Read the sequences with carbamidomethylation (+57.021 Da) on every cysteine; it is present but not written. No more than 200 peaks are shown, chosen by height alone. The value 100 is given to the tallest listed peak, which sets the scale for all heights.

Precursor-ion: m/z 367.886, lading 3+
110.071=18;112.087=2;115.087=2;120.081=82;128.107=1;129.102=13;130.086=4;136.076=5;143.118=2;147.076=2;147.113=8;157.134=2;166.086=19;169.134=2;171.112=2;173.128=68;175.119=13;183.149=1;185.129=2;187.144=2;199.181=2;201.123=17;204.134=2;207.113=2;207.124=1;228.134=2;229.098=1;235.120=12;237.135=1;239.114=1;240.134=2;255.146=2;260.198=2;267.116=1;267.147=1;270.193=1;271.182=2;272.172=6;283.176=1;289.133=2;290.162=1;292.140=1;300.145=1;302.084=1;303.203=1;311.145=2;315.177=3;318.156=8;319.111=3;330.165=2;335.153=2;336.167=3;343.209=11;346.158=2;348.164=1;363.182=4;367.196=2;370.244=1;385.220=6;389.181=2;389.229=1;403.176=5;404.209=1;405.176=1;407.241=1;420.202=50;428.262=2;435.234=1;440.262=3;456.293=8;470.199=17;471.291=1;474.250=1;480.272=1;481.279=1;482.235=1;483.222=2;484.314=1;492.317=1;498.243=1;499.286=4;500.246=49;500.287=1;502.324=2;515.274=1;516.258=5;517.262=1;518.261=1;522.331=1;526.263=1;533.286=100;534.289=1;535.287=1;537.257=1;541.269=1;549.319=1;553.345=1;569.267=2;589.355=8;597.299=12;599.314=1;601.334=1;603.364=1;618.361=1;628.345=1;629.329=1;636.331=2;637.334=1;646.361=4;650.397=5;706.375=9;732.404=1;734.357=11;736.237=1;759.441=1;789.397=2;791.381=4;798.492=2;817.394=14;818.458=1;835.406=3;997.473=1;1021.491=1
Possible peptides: {"KLQEFLAPR": "99%"}
Molecular formula: C51H84N14O13
Calculated mass: 1100.6342 Da
Explained intensity: 19%
Bonds covered: 6 of 8
Stretches of unproven order: K1-Q3
Assigned peaks:
120.081  imm(F)
175.119  y1
343.209  y3
456.293  y4
272.172  y2
499.286  b4
646.361  b5
255.146  y2-NH3
112.087  imm(R-NH3)
481.279  b4-H2O
628.345  b5-H2O
370.244  b3
603.364  y5
759.441  b6
618.361  a5
500.287  b4 13C
629.329  b5-NH3
732.404  y6
471.291  a4

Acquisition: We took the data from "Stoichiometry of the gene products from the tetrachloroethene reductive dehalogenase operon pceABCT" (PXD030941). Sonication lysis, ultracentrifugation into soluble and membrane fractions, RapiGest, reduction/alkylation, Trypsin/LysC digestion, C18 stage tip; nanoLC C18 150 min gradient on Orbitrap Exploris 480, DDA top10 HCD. Protein digestion was performed with trypsin. Spectra were acquired on Orbitrap Exploris 480.